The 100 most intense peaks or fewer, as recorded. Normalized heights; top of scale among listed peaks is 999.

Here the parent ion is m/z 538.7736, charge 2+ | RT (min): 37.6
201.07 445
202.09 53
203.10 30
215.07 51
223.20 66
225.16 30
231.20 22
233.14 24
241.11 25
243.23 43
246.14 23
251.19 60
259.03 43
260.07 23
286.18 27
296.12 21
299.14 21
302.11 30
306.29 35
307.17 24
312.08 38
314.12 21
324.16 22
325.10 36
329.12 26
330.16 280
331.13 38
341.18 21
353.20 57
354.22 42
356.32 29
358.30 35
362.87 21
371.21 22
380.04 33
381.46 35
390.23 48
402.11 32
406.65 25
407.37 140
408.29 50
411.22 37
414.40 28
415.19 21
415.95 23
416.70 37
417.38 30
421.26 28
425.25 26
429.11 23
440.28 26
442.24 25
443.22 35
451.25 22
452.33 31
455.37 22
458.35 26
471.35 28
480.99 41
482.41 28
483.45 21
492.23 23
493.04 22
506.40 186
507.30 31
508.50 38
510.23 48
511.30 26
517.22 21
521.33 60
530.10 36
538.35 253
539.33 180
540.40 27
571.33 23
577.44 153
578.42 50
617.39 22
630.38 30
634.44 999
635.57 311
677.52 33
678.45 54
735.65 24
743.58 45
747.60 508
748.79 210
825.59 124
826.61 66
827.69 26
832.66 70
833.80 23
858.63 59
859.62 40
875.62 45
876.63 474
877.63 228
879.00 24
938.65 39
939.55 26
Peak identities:
ion	m/z
y_2+ +MR	306.29
y_3+ +T	407.37
y_4+ +V	506.40
y_5+ +A	577.44
y_6+ +G	634.44
y_7+ +L	747.60
y_8+ +E	876.63
b_2+ +AE	201.07
b_3+ +E	330.16
b_6+ +LGA	571.33
y_3+ M+1	408.29
y_4+ M+1	507.30
y_5+ M+1	578.42
y_6+ M+1	635.57
y_7+ M+1	748.79
y_8+ M+1	877.63
Best hit: AEELGAVTMR - confident, 99%
Molecular formula: C44H77N13O16S; Precursor error: -0.5 ppm; Share of listed intensity explained: 56%; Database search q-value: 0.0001; Precursor neutral mass: 1075.533 Da; Stretches of unproven order: A1-E2, M9-R10

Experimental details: Source organism: Arabidopsis thaliana. Experimental condition: genotype: DCS4 overexpression (Flag tag); treatment: immunoprecipitation bait DCS4 (Flag tag). Protease for the digest: trypsin. Fragmentation: HCD; instrument: Orbitrap Fusion. Fragment masses are of low resolution, good to about 0.5 m/z.